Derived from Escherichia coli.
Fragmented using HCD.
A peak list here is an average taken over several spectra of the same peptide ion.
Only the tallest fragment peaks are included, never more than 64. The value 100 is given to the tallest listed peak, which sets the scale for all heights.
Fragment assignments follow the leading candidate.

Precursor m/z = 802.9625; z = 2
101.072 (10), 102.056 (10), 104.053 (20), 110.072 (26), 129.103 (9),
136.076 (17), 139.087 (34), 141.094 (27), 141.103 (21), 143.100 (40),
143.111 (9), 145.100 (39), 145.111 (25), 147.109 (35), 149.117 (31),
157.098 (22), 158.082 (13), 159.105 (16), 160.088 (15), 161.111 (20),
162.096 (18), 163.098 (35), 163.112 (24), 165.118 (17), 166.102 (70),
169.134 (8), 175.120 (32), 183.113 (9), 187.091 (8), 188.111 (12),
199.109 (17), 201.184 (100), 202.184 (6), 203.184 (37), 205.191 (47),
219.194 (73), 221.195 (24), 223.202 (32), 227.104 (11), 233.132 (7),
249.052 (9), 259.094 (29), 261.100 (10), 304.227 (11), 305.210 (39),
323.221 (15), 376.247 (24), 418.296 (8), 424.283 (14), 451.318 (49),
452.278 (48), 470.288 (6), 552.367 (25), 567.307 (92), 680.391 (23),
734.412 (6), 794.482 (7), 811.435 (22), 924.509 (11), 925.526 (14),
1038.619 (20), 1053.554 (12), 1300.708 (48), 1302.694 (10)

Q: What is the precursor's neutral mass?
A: Neutral mass = 2 × (m/z − 1.00728) = 1603.910 Da.

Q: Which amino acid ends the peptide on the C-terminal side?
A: The residue is lysine (K).

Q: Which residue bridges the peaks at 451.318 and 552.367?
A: They sit 101.049 apart, and that matches threonine (T) (residue mass 101.048).

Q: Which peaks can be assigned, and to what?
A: 102.056 = E immonium, 104.053 = M immonium, 305.210 = whole tag, 424.283 = a1, 451.318 = y1, 452.278 = b1, 552.367 = y2, 567.307 = b2, 680.391 = b3, 794.482 = y4, 811.435 = b4, 924.509 = b5, 925.526 = y5, 1038.619 = y6, 1053.554 = b6

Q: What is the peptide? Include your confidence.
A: [+304.2054]-FN[+0.9840]LMLETK[+304.2054] [confident, 99%]